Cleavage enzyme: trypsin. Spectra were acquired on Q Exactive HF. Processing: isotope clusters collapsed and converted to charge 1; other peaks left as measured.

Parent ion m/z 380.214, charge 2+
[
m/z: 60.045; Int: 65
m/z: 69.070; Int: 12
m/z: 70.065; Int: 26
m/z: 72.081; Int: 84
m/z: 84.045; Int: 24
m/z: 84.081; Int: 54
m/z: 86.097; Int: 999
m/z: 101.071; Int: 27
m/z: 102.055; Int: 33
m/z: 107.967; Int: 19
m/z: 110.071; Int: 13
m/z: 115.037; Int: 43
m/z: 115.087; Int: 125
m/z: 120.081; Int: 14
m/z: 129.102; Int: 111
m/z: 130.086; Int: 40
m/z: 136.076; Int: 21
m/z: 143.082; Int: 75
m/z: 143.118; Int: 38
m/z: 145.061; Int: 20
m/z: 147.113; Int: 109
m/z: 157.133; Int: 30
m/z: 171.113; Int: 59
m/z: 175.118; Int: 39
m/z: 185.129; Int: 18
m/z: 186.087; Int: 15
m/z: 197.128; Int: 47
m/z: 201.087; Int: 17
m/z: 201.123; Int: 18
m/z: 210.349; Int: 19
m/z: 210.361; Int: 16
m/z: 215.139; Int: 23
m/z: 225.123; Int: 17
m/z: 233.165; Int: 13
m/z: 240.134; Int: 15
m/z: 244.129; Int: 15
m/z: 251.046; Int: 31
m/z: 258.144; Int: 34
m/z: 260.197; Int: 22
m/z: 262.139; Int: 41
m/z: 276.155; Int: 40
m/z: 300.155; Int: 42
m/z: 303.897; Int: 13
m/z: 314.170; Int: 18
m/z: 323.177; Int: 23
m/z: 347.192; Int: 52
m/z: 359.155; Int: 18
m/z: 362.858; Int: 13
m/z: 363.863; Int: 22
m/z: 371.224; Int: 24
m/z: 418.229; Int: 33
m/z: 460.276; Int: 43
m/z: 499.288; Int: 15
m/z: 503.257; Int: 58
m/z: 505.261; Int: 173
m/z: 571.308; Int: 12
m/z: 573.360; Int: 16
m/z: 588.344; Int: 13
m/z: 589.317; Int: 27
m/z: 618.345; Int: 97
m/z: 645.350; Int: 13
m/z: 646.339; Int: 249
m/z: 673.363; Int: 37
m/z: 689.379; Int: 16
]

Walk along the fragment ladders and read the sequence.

The precursor sits at m/z 380.214 with charge 2+, so the neutral mass is 758.413 Da.

From the C-terminus, the y series, with water plus one proton (19.018) as its origin:
y1 147.113: +128.095 = K
y2 276.155: +129.042 = E
y3 347.192: +71.037 = A
y4 460.276: +113.084 = L/I
y5 589.317: +129.041 = E
y6 646.339: +57.022 = G
Gap from the last y ion to MH+: 113.08 = L/I

b ions in order from the N-terminus, measured from a proton (1.007):
b2 171.113: +170.106 = possibly A + V, or G + L/I (order not shown)
b3 300.155: +129.042 = E

With a calculated mass of 758.417 Da, LGELAEK is the matched peptide. Note that the steps do not separate L from I.

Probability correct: 0.99
What each peak is: immonium E-H2O 84.045, immonium K-NH3 84.081, immonium L/I 86.097, immonium E 102.055, y1-H2O 129.102, y1-NH3 130.086, a2 143.118, y1 147.113, LA-CO internal 157.133, b2 171.113, LA internal 185.129, AE internal 201.087, y2-H2O 258.144, y2 276.155, b3 300.155, ELA internal 314.170, y3 347.192, y4 460.276, y5-H2O 571.308, y5 589.317, y6 646.339